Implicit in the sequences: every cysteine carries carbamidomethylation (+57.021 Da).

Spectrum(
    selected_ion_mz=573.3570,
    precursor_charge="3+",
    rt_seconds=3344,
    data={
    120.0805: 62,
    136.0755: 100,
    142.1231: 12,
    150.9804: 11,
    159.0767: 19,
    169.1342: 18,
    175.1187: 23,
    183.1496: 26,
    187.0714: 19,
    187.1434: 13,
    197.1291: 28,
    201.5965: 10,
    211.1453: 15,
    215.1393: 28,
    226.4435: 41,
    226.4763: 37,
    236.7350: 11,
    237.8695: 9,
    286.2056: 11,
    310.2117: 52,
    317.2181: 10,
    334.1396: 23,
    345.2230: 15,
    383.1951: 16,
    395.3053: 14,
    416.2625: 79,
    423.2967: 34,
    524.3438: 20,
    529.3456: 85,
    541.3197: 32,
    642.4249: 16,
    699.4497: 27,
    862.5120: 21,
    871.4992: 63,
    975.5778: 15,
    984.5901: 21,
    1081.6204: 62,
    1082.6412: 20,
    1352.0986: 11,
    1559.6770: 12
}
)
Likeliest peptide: LTPVLIPLGDGLLAAVR, very strong, 99%
PTMs: none; Molecular formula: C80H140N20O21; Bonds covered: 11 of 16; Measured neutral mass: 1717.049 Da
Fragment ions:
y1: 175.1187
int. IP-CO: 183.1496
a2: 187.1434
b2-H2O: 197.1291
int. IP: 211.1453
b2: 215.1393
int. PVL: 310.2117
y3: 345.2230
int. PLGD: 383.1951
y4: 416.2625
int. PVLI: 423.2967
b5: 524.3438
y5: 529.3456
y11++: 541.3197
y6: 642.4249
y7: 699.4497
y9: 871.4992
y10: 984.5901
y11: 1081.6204

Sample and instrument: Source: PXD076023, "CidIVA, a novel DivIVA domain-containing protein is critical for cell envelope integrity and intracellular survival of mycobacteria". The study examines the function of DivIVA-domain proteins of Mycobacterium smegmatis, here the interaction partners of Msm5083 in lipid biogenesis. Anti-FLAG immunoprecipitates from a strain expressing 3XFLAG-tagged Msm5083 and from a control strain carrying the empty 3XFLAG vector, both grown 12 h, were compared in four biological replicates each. FLAG immunoprecipitation from cell lysates; reduction with TCEP, alkylation with iodoacetamide, trypsin digestion 16 h at 37 °C, C18 cleanup; LC-MS/MS on Orbitrap, Proteome Discoverer results. Recorded for this sample: organism: Mycobacterium smegmatis; material: cell lysate immunoprecipitate; treatment: anti-FLAG pull-down; time: 12 h growth. The digesting enzyme was trypsin. Precursors were fragmented using HCD; instrument: orbitrap.